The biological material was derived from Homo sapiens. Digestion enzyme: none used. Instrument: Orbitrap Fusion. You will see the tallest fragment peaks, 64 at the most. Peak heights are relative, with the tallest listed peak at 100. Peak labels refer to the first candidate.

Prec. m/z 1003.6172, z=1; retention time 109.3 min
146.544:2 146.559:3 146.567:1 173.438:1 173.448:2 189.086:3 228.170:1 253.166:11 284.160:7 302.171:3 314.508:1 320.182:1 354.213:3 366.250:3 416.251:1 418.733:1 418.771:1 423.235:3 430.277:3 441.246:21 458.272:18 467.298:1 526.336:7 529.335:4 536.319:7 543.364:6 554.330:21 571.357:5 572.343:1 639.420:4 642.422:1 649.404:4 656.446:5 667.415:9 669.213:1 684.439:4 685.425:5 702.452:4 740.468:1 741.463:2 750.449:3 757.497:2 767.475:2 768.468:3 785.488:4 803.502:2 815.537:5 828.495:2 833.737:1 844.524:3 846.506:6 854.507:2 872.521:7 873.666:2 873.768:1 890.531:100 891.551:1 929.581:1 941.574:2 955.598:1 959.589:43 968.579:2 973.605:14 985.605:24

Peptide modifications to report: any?
No modifications to list.

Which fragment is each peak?
ion	m/z
y3	320.182
y6	702.452
y7	815.537
b2	189.086
b3	302.171
b4	458.272
b5	571.357
b6	684.439
b7	785.488
b8	872.521
y6-NH3	685.425
b4-NH3	441.246
b5-NH3	554.330
b6-NH3	667.415
b7-H2O	767.475
b7-NH3	768.468
b8-H2O	854.507
a4	430.277
a5	543.364
a6	656.446
a7	757.497
a8	844.524
prec-H2O	985.605

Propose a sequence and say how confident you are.
STIRLLTSL 99%

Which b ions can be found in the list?
b2, b3, b4, b5, b6, b7 and b8.

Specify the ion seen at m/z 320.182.
The ion observed at m/z 320.182 is y3. It represents the last 3 residues (TSL), charge 1+.